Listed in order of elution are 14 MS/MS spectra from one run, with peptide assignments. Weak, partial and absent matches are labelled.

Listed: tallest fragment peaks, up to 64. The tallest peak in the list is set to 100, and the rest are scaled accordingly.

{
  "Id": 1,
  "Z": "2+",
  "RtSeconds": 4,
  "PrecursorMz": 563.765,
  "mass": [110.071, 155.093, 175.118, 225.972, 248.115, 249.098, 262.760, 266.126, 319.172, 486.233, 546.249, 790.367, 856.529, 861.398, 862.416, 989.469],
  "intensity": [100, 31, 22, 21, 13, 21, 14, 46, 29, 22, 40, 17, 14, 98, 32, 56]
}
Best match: HQAQVEDGSR
Confidence in the match: 0.95
Share of listed intensity explained: 74%
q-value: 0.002
Ions assigned: 110.07 Imm-H, 175.12 y1, 248.12 b2-H2O, 249.10 b2-NH3, 266.13 b2, 319.17 y3, 486.23 y9-H2O^2, 790.37 y7, 861.40 y8, 989.47 y9

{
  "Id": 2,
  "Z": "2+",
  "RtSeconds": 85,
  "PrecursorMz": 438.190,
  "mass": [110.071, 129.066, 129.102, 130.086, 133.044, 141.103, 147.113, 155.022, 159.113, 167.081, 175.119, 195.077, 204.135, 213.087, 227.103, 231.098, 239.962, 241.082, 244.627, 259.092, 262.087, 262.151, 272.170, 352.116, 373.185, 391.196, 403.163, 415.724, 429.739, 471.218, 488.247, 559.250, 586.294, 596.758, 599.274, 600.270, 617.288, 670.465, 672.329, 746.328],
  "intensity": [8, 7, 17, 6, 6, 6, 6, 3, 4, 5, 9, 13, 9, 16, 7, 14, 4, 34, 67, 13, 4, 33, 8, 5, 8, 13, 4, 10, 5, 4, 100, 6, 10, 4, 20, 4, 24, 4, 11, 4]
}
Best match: EEEPESR
Confidence in the match: 0.98
Share of listed intensity explained: 66%
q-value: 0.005
Ions assigned: 175.12 y1, 227.10 internal-EP, 231.10 a2, 241.08 b2-H2O, 244.63 y4^2, 259.09 b2, 262.15 y2, 373.19 y3-H2O, 391.20 y3, 471.22 y4-NH3, 488.25 y4, 599.27 y5-H2O, 617.29 y5, 746.33 y6

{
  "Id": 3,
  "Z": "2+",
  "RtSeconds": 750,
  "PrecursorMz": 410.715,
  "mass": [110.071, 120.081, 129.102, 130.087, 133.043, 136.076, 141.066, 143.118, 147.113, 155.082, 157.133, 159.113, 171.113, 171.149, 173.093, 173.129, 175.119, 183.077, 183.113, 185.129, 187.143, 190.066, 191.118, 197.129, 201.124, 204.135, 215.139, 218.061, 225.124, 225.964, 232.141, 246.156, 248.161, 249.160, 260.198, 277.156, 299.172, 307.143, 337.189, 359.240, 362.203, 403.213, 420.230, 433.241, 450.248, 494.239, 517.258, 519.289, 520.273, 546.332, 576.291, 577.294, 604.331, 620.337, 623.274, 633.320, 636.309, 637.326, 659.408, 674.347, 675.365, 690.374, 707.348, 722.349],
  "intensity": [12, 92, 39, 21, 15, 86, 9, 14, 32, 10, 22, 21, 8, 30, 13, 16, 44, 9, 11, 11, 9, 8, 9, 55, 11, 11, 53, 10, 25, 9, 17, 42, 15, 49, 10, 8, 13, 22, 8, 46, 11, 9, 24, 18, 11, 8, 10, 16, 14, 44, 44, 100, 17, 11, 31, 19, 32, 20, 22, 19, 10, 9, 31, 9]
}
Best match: unassigned

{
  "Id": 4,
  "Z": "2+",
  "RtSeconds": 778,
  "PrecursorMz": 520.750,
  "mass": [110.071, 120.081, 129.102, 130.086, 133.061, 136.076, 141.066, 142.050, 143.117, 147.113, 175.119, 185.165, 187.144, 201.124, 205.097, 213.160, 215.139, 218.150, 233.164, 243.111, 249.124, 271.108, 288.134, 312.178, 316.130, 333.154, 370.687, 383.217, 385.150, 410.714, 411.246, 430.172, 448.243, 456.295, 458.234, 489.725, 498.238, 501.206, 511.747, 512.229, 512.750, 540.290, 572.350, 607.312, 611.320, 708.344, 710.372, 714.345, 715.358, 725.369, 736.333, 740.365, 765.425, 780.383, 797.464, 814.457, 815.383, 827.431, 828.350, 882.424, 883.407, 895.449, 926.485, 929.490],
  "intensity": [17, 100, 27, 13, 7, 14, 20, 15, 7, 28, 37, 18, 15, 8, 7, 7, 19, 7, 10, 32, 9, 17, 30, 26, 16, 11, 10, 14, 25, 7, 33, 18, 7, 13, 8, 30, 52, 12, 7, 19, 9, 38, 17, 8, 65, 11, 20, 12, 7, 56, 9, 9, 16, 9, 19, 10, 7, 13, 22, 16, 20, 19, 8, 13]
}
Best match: unassigned

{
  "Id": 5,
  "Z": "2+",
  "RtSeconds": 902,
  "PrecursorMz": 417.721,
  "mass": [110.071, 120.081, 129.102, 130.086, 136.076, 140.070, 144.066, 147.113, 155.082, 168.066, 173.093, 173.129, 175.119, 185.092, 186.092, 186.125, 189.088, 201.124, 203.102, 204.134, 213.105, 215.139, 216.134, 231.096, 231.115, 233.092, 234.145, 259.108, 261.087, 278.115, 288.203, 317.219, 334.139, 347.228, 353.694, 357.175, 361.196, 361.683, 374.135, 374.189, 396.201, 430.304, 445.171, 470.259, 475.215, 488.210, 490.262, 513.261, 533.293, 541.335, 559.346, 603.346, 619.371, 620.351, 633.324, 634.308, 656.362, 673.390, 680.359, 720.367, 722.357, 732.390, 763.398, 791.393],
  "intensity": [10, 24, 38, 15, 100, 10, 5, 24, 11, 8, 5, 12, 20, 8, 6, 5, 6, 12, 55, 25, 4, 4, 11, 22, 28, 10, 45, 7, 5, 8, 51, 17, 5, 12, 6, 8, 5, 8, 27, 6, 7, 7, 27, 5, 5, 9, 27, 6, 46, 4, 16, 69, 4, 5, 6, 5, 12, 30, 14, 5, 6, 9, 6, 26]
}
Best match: unassigned

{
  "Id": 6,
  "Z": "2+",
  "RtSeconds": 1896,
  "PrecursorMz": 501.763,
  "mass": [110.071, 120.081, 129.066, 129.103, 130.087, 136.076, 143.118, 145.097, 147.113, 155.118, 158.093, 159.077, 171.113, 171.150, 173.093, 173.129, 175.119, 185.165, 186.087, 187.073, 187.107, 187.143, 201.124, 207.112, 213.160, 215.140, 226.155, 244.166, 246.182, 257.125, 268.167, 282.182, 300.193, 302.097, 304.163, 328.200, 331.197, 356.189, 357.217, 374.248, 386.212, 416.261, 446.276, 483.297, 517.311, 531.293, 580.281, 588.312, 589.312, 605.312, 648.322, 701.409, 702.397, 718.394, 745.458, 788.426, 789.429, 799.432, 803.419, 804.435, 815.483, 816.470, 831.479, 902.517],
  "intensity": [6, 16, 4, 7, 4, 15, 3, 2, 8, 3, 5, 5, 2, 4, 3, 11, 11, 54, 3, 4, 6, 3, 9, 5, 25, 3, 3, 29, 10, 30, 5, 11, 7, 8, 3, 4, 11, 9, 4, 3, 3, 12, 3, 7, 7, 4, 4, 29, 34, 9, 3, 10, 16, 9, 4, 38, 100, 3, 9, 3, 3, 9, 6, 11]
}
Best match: DADLAAALSR
Confidence in the match: 0.60
Ions assigned: 158.09 y1-NH3, 159.08 a2, 175.12 y1, 187.07 b2, 302.10 b3, 446.28 y4, 517.31 y5, 799.43 y8-NH3, 816.47 y8
Another precursor seems to contribute: VLSIGDGIAR (2+), giving 213.16 b2, 300.19 b3, 416.26 y4, 531.29 y5, 588.31 y6, 788.43 y8

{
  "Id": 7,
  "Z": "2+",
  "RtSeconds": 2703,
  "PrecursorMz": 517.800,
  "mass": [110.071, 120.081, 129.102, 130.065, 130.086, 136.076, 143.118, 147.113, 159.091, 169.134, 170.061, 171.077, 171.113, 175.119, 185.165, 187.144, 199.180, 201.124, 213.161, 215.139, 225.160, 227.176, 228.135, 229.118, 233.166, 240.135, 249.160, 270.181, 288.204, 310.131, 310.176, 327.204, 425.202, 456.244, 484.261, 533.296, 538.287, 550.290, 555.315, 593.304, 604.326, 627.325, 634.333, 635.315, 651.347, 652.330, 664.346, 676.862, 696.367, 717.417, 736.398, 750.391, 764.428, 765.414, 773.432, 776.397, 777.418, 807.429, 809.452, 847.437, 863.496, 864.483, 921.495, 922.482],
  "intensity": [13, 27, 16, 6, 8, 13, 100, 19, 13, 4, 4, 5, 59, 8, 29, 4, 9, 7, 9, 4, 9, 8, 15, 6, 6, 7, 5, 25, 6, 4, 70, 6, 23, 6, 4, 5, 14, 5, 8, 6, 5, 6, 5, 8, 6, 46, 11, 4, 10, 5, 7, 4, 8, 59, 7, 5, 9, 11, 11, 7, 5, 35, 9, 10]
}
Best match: LGFLTNELK
Confidence in the match: 0.75
Ions assigned: 120.08 Imm-F, 129.10 y1-H2O, 130.09 y1-NH3, 143.12 a2, 147.11 y1, 171.11 b2, 604.33 y5, 717.42 y6, 864.48 y7, 921.50 y8

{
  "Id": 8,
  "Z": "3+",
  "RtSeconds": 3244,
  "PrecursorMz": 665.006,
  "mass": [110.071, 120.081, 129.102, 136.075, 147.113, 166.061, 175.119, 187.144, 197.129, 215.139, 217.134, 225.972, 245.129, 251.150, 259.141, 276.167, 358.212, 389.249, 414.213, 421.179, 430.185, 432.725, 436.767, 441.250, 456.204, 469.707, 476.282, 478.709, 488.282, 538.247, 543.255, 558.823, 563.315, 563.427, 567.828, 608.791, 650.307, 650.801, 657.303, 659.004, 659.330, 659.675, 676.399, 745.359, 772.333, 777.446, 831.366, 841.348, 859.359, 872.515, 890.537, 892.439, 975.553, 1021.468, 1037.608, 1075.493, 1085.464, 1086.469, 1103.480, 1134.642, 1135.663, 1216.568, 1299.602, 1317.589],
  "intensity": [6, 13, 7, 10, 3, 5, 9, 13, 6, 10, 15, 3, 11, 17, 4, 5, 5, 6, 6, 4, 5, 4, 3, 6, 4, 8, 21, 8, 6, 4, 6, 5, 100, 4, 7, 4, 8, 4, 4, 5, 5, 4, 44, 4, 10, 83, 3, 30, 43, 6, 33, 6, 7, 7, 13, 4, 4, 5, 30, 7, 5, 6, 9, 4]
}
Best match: no peptide assigned

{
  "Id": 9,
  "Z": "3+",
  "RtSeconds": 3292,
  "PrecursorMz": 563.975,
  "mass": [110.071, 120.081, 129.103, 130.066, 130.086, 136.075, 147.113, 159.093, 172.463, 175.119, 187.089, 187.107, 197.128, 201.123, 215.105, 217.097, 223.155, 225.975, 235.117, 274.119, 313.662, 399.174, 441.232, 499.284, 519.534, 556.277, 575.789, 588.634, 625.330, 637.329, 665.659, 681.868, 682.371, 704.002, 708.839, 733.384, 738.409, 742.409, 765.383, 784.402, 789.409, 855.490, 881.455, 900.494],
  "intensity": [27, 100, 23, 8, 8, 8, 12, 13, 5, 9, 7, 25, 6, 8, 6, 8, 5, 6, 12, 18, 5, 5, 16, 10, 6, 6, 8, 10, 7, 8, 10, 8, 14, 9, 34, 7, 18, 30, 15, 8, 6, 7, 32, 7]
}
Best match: unknown

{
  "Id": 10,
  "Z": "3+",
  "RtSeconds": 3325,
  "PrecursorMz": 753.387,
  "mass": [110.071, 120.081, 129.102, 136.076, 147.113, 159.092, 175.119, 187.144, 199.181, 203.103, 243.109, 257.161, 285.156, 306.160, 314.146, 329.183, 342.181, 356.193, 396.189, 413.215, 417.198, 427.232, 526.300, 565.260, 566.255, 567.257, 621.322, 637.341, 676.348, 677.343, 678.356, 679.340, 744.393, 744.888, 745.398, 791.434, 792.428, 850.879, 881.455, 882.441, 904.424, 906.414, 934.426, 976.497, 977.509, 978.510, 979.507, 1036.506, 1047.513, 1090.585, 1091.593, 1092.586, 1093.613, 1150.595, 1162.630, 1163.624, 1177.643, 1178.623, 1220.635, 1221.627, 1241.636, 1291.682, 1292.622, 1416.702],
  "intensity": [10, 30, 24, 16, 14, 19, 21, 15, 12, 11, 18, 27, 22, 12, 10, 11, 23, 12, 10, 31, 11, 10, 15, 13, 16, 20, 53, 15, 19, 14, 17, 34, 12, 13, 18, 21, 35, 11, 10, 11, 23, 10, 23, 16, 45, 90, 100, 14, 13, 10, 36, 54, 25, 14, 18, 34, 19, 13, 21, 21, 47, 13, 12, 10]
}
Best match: no confident match

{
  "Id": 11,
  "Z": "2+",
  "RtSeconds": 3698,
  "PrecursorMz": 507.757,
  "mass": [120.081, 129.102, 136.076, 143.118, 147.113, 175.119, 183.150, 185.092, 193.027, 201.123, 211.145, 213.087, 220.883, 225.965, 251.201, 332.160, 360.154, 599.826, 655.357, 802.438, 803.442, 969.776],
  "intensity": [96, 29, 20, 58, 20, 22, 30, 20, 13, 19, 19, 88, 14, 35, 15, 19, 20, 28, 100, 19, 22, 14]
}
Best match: not identified

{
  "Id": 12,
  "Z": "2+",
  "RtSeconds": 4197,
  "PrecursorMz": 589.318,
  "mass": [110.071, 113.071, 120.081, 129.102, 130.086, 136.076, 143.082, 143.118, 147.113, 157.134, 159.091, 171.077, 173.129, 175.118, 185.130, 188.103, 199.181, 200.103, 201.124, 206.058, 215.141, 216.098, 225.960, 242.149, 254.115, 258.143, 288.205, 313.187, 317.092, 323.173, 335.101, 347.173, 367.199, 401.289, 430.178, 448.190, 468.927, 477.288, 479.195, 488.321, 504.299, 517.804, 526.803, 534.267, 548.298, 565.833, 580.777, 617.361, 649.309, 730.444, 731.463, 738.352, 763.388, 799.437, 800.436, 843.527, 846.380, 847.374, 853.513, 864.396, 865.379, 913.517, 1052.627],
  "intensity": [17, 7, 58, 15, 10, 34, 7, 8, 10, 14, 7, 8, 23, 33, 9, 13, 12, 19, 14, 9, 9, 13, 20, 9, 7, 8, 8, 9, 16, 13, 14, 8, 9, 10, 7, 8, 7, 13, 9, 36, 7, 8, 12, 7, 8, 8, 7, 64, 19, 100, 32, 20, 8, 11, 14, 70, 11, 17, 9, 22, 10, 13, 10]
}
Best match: ISSC(cam)DITILR
Confidence in the match: 0.60
Ions assigned: 173.13 a2, 175.12 y1, 201.12 b2, 288.21 y2, 401.29 y3, 430.18 b4-H2O, 448.19 b4, 730.44 y6

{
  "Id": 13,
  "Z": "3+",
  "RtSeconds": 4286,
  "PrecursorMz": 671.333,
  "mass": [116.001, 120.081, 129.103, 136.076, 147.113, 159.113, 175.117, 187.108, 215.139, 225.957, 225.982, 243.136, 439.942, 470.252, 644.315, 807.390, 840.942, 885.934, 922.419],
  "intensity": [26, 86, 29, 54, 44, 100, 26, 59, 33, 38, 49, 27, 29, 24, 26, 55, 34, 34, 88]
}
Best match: none found

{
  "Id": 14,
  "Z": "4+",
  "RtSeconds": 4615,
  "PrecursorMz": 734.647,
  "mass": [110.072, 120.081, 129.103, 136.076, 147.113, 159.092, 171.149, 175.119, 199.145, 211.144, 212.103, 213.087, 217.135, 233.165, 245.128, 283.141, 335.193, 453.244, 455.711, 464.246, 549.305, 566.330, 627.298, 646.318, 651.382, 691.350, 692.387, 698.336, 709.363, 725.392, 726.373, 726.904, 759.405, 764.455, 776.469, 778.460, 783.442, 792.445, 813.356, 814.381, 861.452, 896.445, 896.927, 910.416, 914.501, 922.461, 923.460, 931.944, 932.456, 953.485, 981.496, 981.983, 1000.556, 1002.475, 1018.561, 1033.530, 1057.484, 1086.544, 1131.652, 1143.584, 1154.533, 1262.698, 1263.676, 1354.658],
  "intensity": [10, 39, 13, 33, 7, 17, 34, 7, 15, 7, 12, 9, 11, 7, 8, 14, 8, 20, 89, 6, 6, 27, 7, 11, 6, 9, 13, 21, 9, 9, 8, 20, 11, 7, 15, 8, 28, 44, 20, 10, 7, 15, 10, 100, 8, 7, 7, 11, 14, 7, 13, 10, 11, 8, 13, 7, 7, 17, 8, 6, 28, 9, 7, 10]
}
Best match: unknown

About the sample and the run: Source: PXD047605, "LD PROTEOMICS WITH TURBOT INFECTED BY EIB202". Taxon: Scophthalmus maximus. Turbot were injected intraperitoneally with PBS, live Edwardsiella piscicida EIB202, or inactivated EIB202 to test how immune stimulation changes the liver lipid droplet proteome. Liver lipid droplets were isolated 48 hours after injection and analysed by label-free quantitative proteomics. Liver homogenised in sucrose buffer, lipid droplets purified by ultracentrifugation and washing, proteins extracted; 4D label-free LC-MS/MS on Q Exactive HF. Recorded for this sample: material: liver lipid droplets; time: 48 hours post-injection; treatment: PBS injection (control). Peptides were produced with trypsin as the protease. Instrument used: Q Exactive HF. Fragmentation used: HCD.